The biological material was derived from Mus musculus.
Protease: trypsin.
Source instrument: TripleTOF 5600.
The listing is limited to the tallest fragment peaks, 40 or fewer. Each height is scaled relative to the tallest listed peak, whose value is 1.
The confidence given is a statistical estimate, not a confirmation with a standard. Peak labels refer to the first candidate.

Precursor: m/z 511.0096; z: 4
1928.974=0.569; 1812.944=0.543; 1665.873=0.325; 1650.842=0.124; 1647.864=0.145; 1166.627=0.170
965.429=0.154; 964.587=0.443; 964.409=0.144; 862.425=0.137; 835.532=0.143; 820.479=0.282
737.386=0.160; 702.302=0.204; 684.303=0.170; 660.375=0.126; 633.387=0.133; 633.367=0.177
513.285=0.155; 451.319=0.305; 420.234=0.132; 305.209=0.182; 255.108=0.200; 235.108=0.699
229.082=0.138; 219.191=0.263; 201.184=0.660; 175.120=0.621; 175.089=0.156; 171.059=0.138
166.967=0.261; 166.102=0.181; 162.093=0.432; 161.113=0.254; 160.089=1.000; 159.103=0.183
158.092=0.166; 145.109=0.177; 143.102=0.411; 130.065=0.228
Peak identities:
- 175.120: y1
- 1812.944: y12
- 964.587: y5
- 1665.873: y11
- 1166.627: y7
- 158.092: y1-NH3
- 1647.864: y11-H2O
- 835.532: y4
- 229.082: b2
Best hit: [+42.0106]-ADFEDRVSDEEK[+304.2054]VR
Match confidence: 0.90
Modifications: acetylation on the N-terminus and an iTRAQ 8-plex tag on K12; Monoisotopic mass: 2040.0067 Da; Share of listed intensity explained: 24%; Protein: F-actin-capping protein subunit alpha-1 (Capza1, P47753); Measured neutral mass: 2040.009 Da; Residues the ladder does not order: A1-D2, E4-V7, S8-D9, E11-V13